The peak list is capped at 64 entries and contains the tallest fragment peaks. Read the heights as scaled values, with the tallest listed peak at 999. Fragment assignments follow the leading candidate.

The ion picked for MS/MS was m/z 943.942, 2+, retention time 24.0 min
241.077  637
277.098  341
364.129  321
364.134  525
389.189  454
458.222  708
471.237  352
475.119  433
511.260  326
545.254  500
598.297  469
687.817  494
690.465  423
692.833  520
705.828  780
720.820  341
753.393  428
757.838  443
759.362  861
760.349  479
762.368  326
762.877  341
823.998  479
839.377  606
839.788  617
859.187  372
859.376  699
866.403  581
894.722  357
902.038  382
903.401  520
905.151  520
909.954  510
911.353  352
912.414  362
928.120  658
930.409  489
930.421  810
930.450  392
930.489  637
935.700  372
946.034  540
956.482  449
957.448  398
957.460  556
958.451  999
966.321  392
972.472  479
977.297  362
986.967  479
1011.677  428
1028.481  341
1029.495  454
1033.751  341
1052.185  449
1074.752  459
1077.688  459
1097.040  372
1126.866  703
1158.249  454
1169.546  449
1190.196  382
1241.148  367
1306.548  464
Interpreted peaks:
  277.098 y2
  364.134 y3
  957.448 y9
  1028.481 y10
  458.222 b5
  545.254 b6
  859.376 b9
  930.421 b10
Call: DTGLASAQDAPTGPQLSEE (confidence 0.90)
Elemental formula: C77H123N21O34
Share of listed intensity explained: 14%
Cleavages seen: 6 of 18
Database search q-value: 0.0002
Species: Mus musculus

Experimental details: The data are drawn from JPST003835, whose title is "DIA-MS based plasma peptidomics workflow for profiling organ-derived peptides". The sample comes from Mus musculus. Sample details: material: kidney; extract: endogenous peptide extract. The peptides were analyzed without enzymatic digestion. For these measurements the instrument was timsTOF HT.